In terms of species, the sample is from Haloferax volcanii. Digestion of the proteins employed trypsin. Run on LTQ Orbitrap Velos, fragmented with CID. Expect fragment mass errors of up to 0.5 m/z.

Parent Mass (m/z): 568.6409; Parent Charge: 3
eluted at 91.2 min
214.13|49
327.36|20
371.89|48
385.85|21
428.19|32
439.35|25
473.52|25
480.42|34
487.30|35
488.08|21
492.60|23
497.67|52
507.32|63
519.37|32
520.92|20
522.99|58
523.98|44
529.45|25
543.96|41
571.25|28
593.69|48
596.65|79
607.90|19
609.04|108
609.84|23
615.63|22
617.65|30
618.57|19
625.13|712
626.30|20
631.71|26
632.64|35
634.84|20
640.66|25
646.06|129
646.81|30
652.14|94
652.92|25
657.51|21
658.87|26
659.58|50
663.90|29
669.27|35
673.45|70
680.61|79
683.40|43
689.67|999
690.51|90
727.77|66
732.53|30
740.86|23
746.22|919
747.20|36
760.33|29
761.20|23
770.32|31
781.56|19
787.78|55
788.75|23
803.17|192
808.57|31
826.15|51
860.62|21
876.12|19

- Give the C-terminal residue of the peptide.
  K (lysine).

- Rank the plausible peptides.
  #1 VNIEGFVNTVEQARK (secure)

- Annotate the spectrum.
  625.13 y11^2+; 689.67 y12^2+; 746.22 y13^2+; 803.17 y14^2+; 214.13 b2